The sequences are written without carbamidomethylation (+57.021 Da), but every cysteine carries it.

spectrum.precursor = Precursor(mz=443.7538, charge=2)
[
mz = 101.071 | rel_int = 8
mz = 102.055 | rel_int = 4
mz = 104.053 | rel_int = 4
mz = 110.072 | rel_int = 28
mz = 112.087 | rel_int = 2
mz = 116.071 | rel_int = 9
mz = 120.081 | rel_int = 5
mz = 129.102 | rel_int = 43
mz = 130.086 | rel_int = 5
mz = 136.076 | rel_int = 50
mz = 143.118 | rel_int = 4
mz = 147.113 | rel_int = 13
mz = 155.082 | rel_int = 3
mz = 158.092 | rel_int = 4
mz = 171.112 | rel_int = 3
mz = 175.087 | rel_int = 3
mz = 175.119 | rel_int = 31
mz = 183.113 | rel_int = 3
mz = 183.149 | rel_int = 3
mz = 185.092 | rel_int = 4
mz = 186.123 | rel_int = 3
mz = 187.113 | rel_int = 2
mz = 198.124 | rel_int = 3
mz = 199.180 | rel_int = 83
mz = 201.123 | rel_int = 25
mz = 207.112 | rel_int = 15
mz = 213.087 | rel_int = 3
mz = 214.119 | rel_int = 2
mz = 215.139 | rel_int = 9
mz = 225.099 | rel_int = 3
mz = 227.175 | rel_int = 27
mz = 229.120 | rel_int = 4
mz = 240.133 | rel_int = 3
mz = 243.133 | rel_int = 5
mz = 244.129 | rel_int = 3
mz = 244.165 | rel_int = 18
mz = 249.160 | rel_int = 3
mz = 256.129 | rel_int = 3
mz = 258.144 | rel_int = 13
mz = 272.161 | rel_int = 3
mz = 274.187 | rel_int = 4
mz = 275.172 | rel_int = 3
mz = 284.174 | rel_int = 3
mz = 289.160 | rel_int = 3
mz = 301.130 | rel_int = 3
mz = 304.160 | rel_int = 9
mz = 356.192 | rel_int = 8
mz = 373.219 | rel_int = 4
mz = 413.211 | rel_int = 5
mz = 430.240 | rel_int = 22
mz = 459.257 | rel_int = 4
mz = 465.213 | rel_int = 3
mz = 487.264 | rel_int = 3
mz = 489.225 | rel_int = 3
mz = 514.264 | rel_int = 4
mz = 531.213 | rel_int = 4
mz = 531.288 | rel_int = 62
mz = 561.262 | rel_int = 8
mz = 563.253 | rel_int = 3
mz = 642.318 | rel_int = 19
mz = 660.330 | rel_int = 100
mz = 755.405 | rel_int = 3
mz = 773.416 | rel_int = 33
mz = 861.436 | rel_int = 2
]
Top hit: ILETGPTR 0.99
Formula: C38H67N11O13
Calculated monoisotopic mass: 885.4920 Da
Precursor mass error: +1.2 ppm
Intensity explained: 58%
Bonds covered: 6 of 7
From protein: Ser/Thr protein phosphatase (NCU09861, V5IL20)
Residues: 39-46
Organism: Neurospora crassa
Observed mass: 885.493 Da
Peak labels: y_6 (660.330); a_2 (199.180); y_5 (531.288); y_7 (773.416); y_1 (175.119); b_2 (227.175); y_4 (430.240); y_6-H2O (642.318); y_4-NH3 2+ (207.112); int(LE-CO) (215.139); y_3-NH3 (356.192); int(LE) (243.133); y_4-NH3 (413.211); immonium E (102.055); y_5-NH3 (514.264); y_1-NH3 (158.092); y_3 (373.219); y_7-H2O (755.405); int(TGP) (256.129); int(GP) (155.082); immonium R-NH3 (112.087)

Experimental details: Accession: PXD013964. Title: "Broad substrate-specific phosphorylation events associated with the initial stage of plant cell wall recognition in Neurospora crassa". Organism: Neurospora crassa. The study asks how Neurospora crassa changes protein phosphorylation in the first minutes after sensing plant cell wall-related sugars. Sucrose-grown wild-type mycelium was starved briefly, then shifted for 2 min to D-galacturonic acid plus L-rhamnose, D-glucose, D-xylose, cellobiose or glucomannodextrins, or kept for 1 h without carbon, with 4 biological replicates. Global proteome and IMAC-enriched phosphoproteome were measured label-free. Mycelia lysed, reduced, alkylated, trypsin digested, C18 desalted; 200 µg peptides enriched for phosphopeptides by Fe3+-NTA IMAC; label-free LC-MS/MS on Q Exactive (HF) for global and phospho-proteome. The peptides result from digestion with trypsin.